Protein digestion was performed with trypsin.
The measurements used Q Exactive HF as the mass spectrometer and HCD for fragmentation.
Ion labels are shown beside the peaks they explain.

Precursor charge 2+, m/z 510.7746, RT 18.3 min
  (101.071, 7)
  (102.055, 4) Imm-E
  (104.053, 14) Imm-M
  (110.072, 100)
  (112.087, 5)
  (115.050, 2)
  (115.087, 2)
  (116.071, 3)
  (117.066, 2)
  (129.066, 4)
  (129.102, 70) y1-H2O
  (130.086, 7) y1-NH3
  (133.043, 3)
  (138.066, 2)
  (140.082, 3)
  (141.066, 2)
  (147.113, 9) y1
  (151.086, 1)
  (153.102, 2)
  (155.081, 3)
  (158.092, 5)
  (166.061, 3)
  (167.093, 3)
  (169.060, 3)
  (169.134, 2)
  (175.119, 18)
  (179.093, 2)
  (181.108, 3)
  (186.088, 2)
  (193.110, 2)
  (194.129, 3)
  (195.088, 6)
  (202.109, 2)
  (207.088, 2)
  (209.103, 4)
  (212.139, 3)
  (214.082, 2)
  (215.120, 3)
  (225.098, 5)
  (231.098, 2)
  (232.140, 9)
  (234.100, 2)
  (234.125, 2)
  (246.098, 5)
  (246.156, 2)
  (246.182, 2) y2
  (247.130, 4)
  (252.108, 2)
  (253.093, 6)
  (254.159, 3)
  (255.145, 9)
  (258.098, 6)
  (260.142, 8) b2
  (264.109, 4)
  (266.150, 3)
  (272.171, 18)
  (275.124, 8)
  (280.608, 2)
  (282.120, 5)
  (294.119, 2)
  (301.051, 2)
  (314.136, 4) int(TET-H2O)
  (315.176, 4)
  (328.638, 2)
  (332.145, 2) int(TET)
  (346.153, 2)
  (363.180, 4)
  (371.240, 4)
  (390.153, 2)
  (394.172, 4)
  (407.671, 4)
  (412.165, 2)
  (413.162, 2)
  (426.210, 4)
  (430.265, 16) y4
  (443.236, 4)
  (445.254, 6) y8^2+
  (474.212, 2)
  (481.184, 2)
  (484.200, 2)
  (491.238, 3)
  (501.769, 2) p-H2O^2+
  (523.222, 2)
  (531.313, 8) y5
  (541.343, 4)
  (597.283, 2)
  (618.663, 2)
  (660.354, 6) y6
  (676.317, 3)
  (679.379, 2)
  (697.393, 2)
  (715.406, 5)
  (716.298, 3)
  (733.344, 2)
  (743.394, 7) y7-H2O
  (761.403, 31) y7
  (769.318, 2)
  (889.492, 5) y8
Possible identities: {"MKTETPSVK": "high"}
Chemical formula: C43H77N11O15S | Precursor error: +2.5 ppm | Share of listed intensity explained: 34% | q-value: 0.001